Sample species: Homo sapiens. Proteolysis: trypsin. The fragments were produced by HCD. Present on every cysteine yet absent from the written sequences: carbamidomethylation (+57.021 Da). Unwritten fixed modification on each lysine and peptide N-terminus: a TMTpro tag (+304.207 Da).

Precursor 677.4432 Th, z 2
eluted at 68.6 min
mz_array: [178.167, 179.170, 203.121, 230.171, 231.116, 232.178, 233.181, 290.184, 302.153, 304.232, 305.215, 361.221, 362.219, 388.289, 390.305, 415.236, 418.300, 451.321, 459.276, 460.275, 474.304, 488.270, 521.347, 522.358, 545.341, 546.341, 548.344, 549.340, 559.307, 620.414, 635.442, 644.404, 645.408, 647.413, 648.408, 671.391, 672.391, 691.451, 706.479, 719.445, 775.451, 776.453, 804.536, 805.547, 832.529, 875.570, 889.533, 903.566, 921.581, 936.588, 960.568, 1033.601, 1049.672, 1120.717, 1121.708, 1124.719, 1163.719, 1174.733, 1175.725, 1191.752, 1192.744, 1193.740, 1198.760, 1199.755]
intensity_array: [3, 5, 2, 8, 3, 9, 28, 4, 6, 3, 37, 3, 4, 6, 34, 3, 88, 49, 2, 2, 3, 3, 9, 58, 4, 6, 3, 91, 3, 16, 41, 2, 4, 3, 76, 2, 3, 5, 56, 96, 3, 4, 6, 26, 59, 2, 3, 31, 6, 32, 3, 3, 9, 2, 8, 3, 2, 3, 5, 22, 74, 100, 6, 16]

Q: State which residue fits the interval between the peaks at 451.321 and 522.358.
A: It works out to 71.037, which fits alanine (A) (residue mass 71.037).

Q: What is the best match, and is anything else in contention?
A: LMVALAK
Reliability: 99%
Also possible: none

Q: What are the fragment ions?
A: internal MV-CO = 203.121 | internal MV = 231.116 | internal MVA = 302.153 | tag ion = 305.215 | a1 = 390.305 | internal MVAL = 415.236 | b1 = 418.300 | y1 = 451.321 | a2 = 521.347 | y2 = 522.358 | b2 = 549.340 | a3 = 620.414 | y3 = 635.442 | b3 = 648.408 | a4 = 691.451 | y4 = 706.479 | b4 = 719.445 | a5 = 804.536 | y5 = 805.547 | b5 = 832.529 | a6 = 875.570 | b6 = 903.566 | y6 = 936.588

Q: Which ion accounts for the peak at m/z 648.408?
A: m/z 648.408 is identified as b3, representing the first 3 residues (LMV), charge 1+.

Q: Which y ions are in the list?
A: y1, y2, y3, y4, y5 and y6.

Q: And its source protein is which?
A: Annexin A2 (ANXA2, P07355), residues 170 to 176 (not unique: other genes encoding it, 1).